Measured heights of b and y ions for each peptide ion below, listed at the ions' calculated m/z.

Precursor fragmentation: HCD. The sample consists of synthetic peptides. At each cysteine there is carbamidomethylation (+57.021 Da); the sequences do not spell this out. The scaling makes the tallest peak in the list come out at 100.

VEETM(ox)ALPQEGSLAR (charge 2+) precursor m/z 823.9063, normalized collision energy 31
857.448 (I=100) [y8+]
970.532 (I=15) [y9+]
1041.569 (I=14) [y10+]
229.118 (I=7) [b2+]
503.294 (I=6) [y5+]
677.281 (I=4) [b6+]
1188.604 (I=4) [y11+]
358.161 (I=3) [b3+]
175.119 (I=2) [y1+]
459.209 (I=2) [b4+]
632.336 (I=2) [y6+]
760.395 (I=2) [y7+]
1289.652 (I=2) [y12+]
246.156 (I=1) [y2+]
429.227 (I=1) [y8++]
606.244 (I=1) [b5+]
790.365 (I=1) [b7+]
1418.694 (I=1) [y13+]

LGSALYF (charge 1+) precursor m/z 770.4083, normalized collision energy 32
329.182 (I=100) [b4+]
442.266 (I=28) [b5+]
258.145 (I=24) [b3+]
329.150 (I=22) [y2+]
171.113 (I=8) [b2+]
605.329 (I=6) [b6+]
166.086 (I=4) [y1+]

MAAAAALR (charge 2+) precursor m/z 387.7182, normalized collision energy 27
572.352 (I=100) [y6+]
643.389 (I=60) [y7+]
501.314 (I=37) [y5+]
203.085 (I=34) [b2+]
430.277 (I=26) [y4+]
274.122 (I=16) [b3+]
359.240 (I=8) [y3+]
175.119 (I=7) [y1+]
288.203 (I=2) [y2+]
345.159 (I=2) [b4+]

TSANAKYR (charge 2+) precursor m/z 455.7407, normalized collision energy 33
722.394 (I=100) [y6+]
651.357 (I=85) [y5+]
537.314 (I=62) [y4+]
405.217 (I=56) [y7++]
175.119 (I=49) [y1+]
361.701 (I=41) [y6++]
189.087 (I=36) [b2+]
809.426 (I=33) [y7+]
466.277 (I=30) [y3+]
338.182 (I=24) [y2+]
326.182 (I=22) [y5++]

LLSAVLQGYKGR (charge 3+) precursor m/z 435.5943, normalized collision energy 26
539.804 (I=100) [y10++]
580.320 (I=27) [y5+]
708.379 (I=26) [y6+]
821.463 (I=24) [y7+]
411.235 (I=20) [y7++]
596.346 (I=20) [y11++]
460.769 (I=19) [y8++]
227.175 (I=15) [b2+]
496.288 (I=11) [y9++]
920.531 (I=6) [y8+]
354.693 (I=4) [y6++]
232.140 (I=3) [y2+]
360.235 (I=3) [y3+]
523.299 (I=3) [y4+]
314.207 (I=1) [b3+]
991.568 (I=1) [y9+]

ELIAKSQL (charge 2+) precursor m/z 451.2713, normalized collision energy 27
546.325 (I=100) [y5+]
659.409 (I=67) [y6+]
243.134 (I=33) [b2+]
475.287 (I=29) [y4+]
132.102 (I=18) [y1+]
330.208 (I=13) [y6++]
347.193 (I=11) [y3+]
642.382 (I=10) [b6+]
321.695 (I=9) [b6++]
260.160 (I=4) [y2+]
356.218 (I=3) [b3+]
772.493 (I=2) [y7+]
770.441 (I=1) [b7+]

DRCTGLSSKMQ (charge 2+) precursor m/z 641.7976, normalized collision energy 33
147.076 (I=100) [y1+]
568.763 (I=91) [b10++]
278.117 (I=78) [y2+]
877.383 (I=64) [b8+]
1005.478 (I=60) [b9+]
703.319 (I=48) [b6+]
790.351 (I=46) [b7+]
406.212 (I=16) [y3+]
584.284 (I=16) [y10++]
590.235 (I=13) [b5+]
493.244 (I=10) [y4+]
580.276 (I=10) [y5+]
1136.519 (I=10) [b10+]
272.135 (I=8) [b2+]
503.243 (I=6) [b9++]
533.214 (I=5) [b4+]
395.679 (I=4) [b7++]
432.166 (I=4) [b3+]
750.381 (I=3) [y7+]
352.163 (I=2) [b6++]
851.429 (I=2) [y8+]
1011.460 (I=1) [y9+]

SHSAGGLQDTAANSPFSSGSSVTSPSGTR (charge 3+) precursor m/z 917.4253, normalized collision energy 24
705.353 (I=100) [y7+]
727.350 (I=83) [y15++]
517.273 (I=70) [y5+]
604.305 (I=52) [y6+]
649.292 (I=52) [b14++]
1297.577 (I=52) [b14+]
1035.506 (I=48) [y11+]
891.453 (I=43) [y9+]
1453.692 (I=43) [y15+]
1210.545 (I=39) [b13+]
804.421 (I=35) [y8+]
1122.539 (I=35) [y12+]
1209.571 (I=35) [y13+]
771.353 (I=30) [b16++]
978.485 (I=26) [y10+]
1025.465 (I=26) [b11+]
1096.502 (I=26) [b12+]
738.353 (I=17) [b8+]
770.866 (I=17) [y16++]
225.098 (I=13) [b2+]
853.380 (I=13) [b9+]
930.411 (I=13) [b20++]
954.428 (I=13) [b10+]
1073.985 (I=13) [b23++]
1117.501 (I=13) [b24++]
1356.639 (I=13) [y14+]
1541.698 (I=13) [b16+]
383.167 (I=9) [b4+]
477.717 (I=9) [b10++]
513.236 (I=9) [b11++]
548.755 (I=9) [b12++]
605.776 (I=9) [b13++]
610.294 (I=9) [b7+]
697.818 (I=9) [b15++]
814.869 (I=9) [b17++]
827.887 (I=9) [y17++]
858.385 (I=9) [b18++]
886.895 (I=9) [b19++]
1540.724 (I=9) [y16+]
175.119 (I=4) [y1+]
333.188 (I=4) [y3+]
1023.462 (I=4) [b22++]

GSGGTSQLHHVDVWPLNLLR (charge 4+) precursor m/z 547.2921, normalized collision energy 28
515.330 (I=100) [y4+]
725.467 (I=65) [y6+]
731.347 (I=60) [b14++]
638.307 (I=52) [b13++]
363.237 (I=34) [y6++]
588.773 (I=25) [b12++]
628.414 (I=23) [y5+]
401.287 (I=20) [y3+]
288.203 (I=11) [y2+]
145.061 (I=10) [b2+]
175.119 (I=8) [y1+]
779.873 (I=7) [b15++]
681.369 (I=6) [y18+++]
487.901 (I=4) [b14+++]
662.362 (I=4) [y17+++]
456.277 (I=2) [y7++]
836.416 (I=2) [b16++]
911.546 (I=2) [y7+]
1275.608 (I=2) [b13+]
259.104 (I=1) [b4+]
360.151 (I=1) [b5+]
520.251 (I=1) [b15+++]
531.260 (I=1) [b11++]
749.917 (I=1) [y12++]
1176.539 (I=1) [b12+]

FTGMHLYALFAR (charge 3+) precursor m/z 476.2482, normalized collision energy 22
589.811 (I=100) [y10++]
640.334 (I=77) [y11++]
249.123 (I=16) [b2+]
740.409 (I=15) [y6+]
393.224 (I=14) [y3+]
577.346 (I=12) [y5+]
495.780 (I=10) [y8++]
506.309 (I=9) [y4+]
853.493 (I=7) [y7+]
921.429 (I=5) [b8+]
574.244 (I=4) [b5+]
246.156 (I=3) [y2+]
561.300 (I=3) [y9++]
253.658 (I=2) [y4++]
344.168 (I=2) [b6++]
461.218 (I=2) [b8++]
687.328 (I=2) [b6+]
175.119 (I=1) [y1+]
197.116 (I=1) [y3++]
425.699 (I=1) [b7++]
850.392 (I=1) [b7+]
990.552 (I=1) [y8+]
1034.513 (I=1) [b9+]

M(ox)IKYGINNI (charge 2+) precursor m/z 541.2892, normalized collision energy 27
836.433 (I=100) [b7+]
722.391 (I=71) [b6+]
950.476 (I=54) [b8+]
246.145 (I=50) [y2+]
475.742 (I=49) [b8++]
821.452 (I=38) [y7+]
261.127 (I=31) [b2+]
418.720 (I=30) [b7++]
132.102 (I=21) [y1+]
552.285 (I=18) [b4+]
609.307 (I=18) [b5+]
360.188 (I=17) [y3+]
389.222 (I=14) [b3+]
693.357 (I=8) [y6+]
361.699 (I=3) [b6++]
473.272 (I=2) [y4+]
411.229 (I=1) [y7++]
530.293 (I=1) [y5+]